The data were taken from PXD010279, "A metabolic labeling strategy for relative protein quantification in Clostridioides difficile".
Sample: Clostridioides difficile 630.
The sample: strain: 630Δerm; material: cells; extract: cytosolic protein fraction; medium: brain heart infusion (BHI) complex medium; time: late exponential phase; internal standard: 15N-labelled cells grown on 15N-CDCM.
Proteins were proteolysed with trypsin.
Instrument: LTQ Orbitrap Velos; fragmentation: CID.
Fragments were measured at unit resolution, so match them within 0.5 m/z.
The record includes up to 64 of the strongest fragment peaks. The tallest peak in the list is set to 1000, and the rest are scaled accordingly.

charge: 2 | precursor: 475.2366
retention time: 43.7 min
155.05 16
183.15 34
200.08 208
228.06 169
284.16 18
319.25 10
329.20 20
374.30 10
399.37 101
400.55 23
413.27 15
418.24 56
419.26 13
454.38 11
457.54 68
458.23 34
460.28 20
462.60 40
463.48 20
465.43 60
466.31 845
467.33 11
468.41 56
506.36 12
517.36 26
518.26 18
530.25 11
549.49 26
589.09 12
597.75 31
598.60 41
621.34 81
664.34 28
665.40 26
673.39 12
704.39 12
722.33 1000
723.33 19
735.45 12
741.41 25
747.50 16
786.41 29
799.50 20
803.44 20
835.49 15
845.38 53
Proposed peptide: NLTDDMIK
Estimated confidence: near certain, 99%
Modifications: none | Molecular formula: C39H68N10O15S | Explained intensity: 71% | Bonds covered: 3 of 7 | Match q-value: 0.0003 | From protein: Peptidase, M19 family (CD630_35700, Q181H2) | Taxon: Clostridioides difficile | Observed mass: 948.459 Da
Assignments:
155.05 16 (unassigned)
183.15 34 (unassigned)
200.08 208 (a2)
228.06 169 (b2)
284.16 18 (unassigned)
319.25 10 (unassigned)
329.20 20 (b3)
374.30 10 (unassigned)
399.37 101 (unassigned)
400.55 23 (unassigned)
413.27 15 (unassigned)
418.24 56 (y7++)
419.26 13 (unassigned)
454.38 11 (unassigned)
457.54 68 (unassigned)
458.23 34 (unassigned)
460.28 20 (unassigned)
462.60 40 (unassigned)
463.48 20 (unassigned)
465.43 60 (unassigned)
466.31 845 (parent-H2O++)
467.33 11 (unassigned)
468.41 56 (unassigned)
506.36 12 (unassigned)
517.36 26 (unassigned)
518.26 18 (unassigned)
530.25 11 (unassigned)
549.49 26 (unassigned)
589.09 12 (unassigned)
597.75 31 (unassigned)
598.60 41 (unassigned)
621.34 81 (y5)
664.34 28 (unassigned)
665.40 26 (unassigned)
673.39 12 (unassigned)
704.39 12 (unassigned)
722.33 1000 (y6)
723.33 19 (y6 13C)
735.45 12 (unassigned)
741.41 25 (unassigned)
747.50 16 (unassigned)
786.41 29 (b7-NH3)
799.50 20 (unassigned)
803.44 20 (unassigned)
835.49 15 (unassigned)
845.38 53 (unassigned)